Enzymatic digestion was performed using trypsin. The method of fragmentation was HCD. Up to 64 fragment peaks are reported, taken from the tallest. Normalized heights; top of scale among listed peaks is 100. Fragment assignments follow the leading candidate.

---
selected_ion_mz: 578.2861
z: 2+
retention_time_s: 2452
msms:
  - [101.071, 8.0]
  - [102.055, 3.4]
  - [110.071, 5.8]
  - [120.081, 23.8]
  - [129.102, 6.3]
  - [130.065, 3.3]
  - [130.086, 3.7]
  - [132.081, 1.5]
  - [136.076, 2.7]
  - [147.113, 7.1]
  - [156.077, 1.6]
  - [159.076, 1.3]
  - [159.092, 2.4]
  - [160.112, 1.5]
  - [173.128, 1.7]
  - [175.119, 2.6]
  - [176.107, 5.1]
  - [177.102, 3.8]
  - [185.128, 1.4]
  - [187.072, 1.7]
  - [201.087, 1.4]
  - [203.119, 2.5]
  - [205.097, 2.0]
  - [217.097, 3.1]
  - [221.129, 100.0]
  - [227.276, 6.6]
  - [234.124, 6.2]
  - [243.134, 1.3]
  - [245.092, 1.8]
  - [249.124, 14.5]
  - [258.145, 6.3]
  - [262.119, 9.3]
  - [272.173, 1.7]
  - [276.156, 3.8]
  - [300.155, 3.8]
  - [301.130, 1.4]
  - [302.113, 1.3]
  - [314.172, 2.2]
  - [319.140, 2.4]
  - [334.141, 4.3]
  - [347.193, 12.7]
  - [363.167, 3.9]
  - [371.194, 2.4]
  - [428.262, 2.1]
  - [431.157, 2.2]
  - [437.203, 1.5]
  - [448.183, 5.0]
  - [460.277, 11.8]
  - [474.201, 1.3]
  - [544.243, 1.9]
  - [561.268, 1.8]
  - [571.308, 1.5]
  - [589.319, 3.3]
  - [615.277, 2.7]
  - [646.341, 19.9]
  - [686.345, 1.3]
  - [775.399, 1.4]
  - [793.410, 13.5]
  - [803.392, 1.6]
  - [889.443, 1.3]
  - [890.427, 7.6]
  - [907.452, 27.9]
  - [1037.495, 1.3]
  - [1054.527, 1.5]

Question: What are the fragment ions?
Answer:
102.055 immonium E
120.081 immonium F
129.102 y1-H2O
130.086 y1-NH3
147.113 y1
159.076 internal-GE-CO
177.102 internal-FG-CO
185.128 internal-LA
187.072 internal-GE
201.087 internal-AE
205.097 internal-FG
221.129 a2
234.124 internal-FN-CO
243.134 internal-EL
249.124 b2
258.145 y2-H2O
262.119 internal-FN
276.156 y2
300.155 internal-GEL
314.172 internal-ELA
319.140 internal-NFG
334.141 internal-FGE
347.193 y3
363.167 b3
371.194 internal-GELA
448.183 internal-NFGE
460.277 y4
571.308 y5-H2O
589.319 y5
646.341 y6
775.399 y7-H2O
793.410 y7
889.443 y8-H2O
890.427 y8-NH3
907.452 y8
1037.495 y9-NH3
1054.527 y9

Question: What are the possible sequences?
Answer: TFNFGELAEK
Chance of being right: 99%
Next best: nothing close

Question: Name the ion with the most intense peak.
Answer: The annotation at m/z 221.129 is a2, which stands for the first 2 residues (TF), charge 1+, minus CO.

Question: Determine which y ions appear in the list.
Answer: y1, y2, y3, y4, y5, y6, y7, y8 and y9.

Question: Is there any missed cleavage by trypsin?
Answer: No site was missed.